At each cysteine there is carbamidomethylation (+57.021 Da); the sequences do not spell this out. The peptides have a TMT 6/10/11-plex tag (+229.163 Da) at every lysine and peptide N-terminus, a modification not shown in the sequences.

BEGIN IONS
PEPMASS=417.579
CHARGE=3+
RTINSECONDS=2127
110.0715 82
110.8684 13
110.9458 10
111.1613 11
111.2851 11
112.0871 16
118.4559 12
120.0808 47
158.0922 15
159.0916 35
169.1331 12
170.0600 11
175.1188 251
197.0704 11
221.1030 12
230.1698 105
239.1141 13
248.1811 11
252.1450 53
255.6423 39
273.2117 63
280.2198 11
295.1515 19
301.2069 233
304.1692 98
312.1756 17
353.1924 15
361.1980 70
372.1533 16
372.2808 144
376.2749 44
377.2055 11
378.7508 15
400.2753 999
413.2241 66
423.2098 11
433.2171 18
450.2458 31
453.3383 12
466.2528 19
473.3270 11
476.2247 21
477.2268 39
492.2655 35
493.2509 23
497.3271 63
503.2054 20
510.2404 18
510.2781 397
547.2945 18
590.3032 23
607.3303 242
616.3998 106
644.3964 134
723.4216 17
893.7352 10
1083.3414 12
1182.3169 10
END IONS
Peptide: AVPFPPTHR
Estimated confidence: firm, 99%
Elemental formula: C56[13C]4H92N15[15N]O13; Calculated monoisotopic mass: 1249.7134 Da; Share of listed intensity explained: 84%; Cleavages seen: 8 of 8; From protein: Serine/threonine-protein phosphatase 2B catalytic subunit beta isoform (Ppp3cb, P20651); Neutral mass: 1249.715 Da
What each peak is: immonium H (110.0715); immonium R-NH3 (112.0871); immonium F (120.0808); y1-NH3 (158.0922); y1 (175.1188); int TH-H2O (221.1030); tag ion (230.1698); int TH (239.1141); y4++ (255.6423); a1 (273.2117); y2-NH3 (295.1515); b1 (301.2069); y5++ (304.1692); y2 (312.1756); a2 (372.2808); b2 (400.2753); y3 (413.2241); int PPTH (433.2171); y4-H2O (492.2655); y4-NH3 (493.2509); b3 (497.3271); y4 (510.2781); y5-NH3 (590.3032); y5 (607.3303); a4 (616.3998); b4 (644.3964)

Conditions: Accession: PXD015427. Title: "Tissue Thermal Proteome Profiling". Biological source: Rattus norvegicus. Digestion: trypsin. Instrument: Q Exactive, HCD.